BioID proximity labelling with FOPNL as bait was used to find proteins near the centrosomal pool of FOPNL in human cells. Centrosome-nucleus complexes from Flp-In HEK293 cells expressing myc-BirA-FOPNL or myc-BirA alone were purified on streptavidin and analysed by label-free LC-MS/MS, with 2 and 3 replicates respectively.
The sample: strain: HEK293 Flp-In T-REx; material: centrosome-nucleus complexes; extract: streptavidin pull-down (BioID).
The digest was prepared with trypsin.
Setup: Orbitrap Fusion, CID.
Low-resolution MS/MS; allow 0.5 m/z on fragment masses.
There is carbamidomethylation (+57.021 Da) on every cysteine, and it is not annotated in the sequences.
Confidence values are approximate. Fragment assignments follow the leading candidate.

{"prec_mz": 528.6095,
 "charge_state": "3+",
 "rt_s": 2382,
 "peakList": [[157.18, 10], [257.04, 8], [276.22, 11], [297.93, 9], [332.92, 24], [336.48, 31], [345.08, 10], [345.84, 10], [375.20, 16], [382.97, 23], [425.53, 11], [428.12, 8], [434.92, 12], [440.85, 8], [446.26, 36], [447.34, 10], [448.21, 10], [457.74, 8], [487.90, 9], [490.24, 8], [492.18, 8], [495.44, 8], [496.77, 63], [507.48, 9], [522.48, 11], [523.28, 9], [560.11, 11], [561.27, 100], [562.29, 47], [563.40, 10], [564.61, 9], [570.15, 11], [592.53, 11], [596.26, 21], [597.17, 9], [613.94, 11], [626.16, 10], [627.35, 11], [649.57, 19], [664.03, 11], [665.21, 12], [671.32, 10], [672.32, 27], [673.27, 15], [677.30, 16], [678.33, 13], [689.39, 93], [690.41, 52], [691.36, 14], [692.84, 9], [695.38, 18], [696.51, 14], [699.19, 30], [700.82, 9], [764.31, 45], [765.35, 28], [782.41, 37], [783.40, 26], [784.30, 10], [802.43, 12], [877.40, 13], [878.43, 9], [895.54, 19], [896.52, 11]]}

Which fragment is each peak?
mz,ion
276.22,y2
375.20,y3
446.26,y4
561.27,y5
689.39,y6
802.43,y7
764.31,y15 2+
596.26,b7
695.38,b8
782.41,b9
895.54,b10
672.32,y6-NH3
677.30,b8-H2O
157.18,b2 or y1-H2O
671.32,y6-H2O or y13 2+
447.34,y4 iso1
562.29,y5 iso1
597.17,b7 iso1
673.27,y6-NH3 iso1
690.41,y6 iso1
896.52,b10 iso1

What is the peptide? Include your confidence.
GVSHGGTVSLQDAVTR
Estimated confidence: 0.99

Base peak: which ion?
What appears at m/z 561.27 is y5, namely the last 5 residues (DAVTR), charge 1+.

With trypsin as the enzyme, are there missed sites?
No missed cleavages.

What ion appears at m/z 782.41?
m/z 782.41, ion b9, the first 9 residues (GVSHGGTVS), charge 1+.